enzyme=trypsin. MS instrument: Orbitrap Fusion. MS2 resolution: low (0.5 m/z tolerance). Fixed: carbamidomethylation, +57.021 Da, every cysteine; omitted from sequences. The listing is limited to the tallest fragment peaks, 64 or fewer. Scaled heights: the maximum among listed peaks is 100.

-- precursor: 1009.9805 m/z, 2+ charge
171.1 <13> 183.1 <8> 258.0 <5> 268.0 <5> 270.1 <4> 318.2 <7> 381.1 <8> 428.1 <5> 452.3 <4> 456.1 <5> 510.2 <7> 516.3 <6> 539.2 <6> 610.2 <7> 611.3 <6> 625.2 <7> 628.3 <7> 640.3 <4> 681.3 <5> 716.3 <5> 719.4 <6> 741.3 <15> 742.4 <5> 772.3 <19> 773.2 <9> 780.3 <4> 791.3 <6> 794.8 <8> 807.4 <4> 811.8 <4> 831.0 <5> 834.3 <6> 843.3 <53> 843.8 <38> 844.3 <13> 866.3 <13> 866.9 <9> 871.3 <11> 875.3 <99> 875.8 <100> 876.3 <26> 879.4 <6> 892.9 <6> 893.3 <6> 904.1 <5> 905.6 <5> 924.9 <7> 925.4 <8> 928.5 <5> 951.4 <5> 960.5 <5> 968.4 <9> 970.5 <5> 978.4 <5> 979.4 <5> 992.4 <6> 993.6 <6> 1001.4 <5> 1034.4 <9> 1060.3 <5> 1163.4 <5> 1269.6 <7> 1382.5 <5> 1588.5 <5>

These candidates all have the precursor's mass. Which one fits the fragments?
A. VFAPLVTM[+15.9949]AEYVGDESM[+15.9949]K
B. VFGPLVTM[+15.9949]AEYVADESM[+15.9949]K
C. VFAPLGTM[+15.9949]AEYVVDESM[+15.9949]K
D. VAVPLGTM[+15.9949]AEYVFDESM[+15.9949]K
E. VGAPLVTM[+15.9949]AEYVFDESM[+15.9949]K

Candidate D. Matched fragment ions of the b and y series: 6 for A, 4 for B, 6 for C, 13 for D and 10 for E.

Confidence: 0.99
Interpreted peaks:
ion	m/z
b2	171.1
b3	270.1
y3	381.1
a5	452.3
y4	510.2
y5	625.2
y6	772.3
y6 iso1	773.2
y15-H2O^2+	866.3
y7	871.3
y15^2+	875.8
y16^2+	925.4
y17^2+	960.5
b10-NH3	968.4
y8	1034.4
y9	1163.4